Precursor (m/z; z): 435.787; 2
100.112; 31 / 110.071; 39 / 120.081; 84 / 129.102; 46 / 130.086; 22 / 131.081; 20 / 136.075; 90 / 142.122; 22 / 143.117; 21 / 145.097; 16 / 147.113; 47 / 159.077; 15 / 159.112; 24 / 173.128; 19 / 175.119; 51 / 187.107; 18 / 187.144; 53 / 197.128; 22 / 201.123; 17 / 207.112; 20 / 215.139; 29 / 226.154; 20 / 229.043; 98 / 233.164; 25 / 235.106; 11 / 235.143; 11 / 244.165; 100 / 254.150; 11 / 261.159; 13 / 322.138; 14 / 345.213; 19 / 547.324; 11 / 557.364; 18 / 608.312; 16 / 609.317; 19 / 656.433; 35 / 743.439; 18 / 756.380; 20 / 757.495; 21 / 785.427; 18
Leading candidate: ITVLVTPK (0.99)
Molecular formula: C41H75N9O11
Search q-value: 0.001
Precursor neutral mass: 869.559 Da
Order taken from the database: I1-T2, L4-V5
Peak annotations: 129.102 -> y1-H2O, 130.086 -> y1-NH3, 147.113 -> y1, 187.144 -> a2, 197.128 -> b2-H2O, 215.139 -> b2, 226.154 -> y2-H2O, 244.165 -> y2, 345.213 -> y3, 557.364 -> y5, 656.433 -> y6

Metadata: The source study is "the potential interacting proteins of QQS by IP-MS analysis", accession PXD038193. Species of origin: Arabidopsis thaliana. The sample: material: anthers; time: flower stage 12-15; genotype: QQS overexpression (35S:QQS-Flag); extract: anti-FLAG immunoprecipitation. Proteolytic enzyme: trypsin. Instrument used: LTQ. Fragmentation used: HCD.